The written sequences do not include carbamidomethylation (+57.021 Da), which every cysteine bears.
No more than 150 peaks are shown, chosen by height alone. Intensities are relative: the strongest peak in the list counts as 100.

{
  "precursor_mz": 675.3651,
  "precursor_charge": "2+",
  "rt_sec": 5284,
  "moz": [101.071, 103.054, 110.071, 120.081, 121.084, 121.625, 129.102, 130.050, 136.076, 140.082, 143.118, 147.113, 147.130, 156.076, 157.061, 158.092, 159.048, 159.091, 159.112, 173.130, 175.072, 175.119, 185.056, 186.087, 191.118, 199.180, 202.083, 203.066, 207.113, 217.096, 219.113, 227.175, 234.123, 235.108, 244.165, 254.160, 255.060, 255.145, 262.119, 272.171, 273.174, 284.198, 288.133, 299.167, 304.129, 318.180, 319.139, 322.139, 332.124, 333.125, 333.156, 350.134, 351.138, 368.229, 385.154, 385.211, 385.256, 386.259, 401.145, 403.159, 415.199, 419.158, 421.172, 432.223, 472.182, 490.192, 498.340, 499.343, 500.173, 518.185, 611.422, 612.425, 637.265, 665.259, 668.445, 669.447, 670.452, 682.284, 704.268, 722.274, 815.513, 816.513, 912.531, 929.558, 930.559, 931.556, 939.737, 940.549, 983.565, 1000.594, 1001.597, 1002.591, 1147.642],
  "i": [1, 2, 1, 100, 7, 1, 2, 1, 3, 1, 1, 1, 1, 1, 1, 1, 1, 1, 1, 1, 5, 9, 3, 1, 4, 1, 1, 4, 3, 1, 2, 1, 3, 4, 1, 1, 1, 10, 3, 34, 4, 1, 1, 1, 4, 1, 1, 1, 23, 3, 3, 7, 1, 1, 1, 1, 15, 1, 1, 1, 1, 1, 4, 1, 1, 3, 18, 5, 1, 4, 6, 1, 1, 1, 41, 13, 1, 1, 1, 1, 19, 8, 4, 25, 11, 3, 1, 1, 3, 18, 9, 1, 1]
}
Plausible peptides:
1. DSFANFGILLPR | 0.99
Modifications: none
Formula: C63H96N16O17
Explained intensity: 92%
Neutral mass: 1348.716 Da
Assigned peaks:
  175.119 y1
  272.171 y2
  385.256 y3
  498.340 y4
  611.422 y5
  668.445 y6
  815.513 y7
  929.558 y8
  1000.594 y9
  203.066 b2
  350.134 b3
  421.172 b4
  682.284 b6
  158.092 y1-NH3
  254.160 y2-H2O
  255.145 y2-NH3
  368.229 y3-NH3
  912.531 y8-NH3
  983.565 y9-NH3
  185.056 b2-H2O
  332.124 b3-H2O
  403.159 b4-H2O
  518.185 b5-NH3
  665.259 b6-NH3
  722.274 b7-NH3
  175.072 a2
  322.139 a3
  186.087 internal-AN
  191.118 internal-FA-CO
  199.180 internal-IL-CO
  207.113 internal-SF-CO
  217.096 internal-SF-H2O
  219.113 internal-FA
  227.175 internal-IL
  234.123 internal-NF-CO
  235.108 internal-SF
  262.119 internal-NF
  284.198 internal-GIL
  318.180 internal-FGI
  319.139 internal-NFG
  333.156 internal-FAN
  432.223 internal-NFGI
  120.081 imm. F
  121.084 imm. F+i
  273.174 y2+i
  333.125 b3-H2O+i
  351.138 b3+i
  386.259 y3+i
  499.343 y4+i
  612.425 y5+i
  669.447 y6+i
  670.452 y6+2i
  816.513 y7+i
  930.559 y8+i
  931.556 y8+2i
  1001.597 y9+i
  1002.591 y9+2i

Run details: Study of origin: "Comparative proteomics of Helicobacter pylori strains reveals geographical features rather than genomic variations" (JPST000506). Sample details: organism: Helicobacter pylori. Digestion of the proteins employed trypsin.